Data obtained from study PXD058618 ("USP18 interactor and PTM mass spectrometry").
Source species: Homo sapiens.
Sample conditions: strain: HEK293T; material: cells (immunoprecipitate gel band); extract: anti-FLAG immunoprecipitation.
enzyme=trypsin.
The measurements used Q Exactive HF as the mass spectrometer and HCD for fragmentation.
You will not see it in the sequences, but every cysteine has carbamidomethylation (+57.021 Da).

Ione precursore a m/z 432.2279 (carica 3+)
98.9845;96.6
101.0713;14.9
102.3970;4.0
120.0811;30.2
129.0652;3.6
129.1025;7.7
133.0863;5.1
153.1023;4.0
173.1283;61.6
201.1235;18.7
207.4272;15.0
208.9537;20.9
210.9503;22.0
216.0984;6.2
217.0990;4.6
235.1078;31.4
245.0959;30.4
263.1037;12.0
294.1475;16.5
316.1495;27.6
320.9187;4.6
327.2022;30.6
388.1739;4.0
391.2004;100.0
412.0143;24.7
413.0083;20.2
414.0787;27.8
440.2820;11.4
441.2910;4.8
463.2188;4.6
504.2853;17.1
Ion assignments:
294.15	y2 +M[Oxidation]K
391.20	y3 +P
504.29	y4 +L
201.12	b2 +SL
316.15	b3 +D
463.22	b4 +F
129.10	y1-H2O
327.20	y3-CH4SO
173.13	a2
216.10	internal SQ
217.10	internal PM[Oxidation]-CO
235.11	internal FS
245.10	internal PM[Oxidation]
263.10	internal DF
101.07	imm Q
120.08	imm F
Proposed peptides:
#1 SLDFSQILPM[Oxidation]K, probability 0.99
Mods: oxidation on M10
Elemental formula: C58H95N13O18S
Calculated monoisotopic mass: 1293.6639 Da
Precursor error: -1.5 ppm
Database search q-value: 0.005
From protein: Ubl carboxyl-terminal hydrolase 18 (USP18, Q9UMW8)
Species: Homo sapiens
Neutral mass: 1293.662 Da
Termini: one end was not made by the enzyme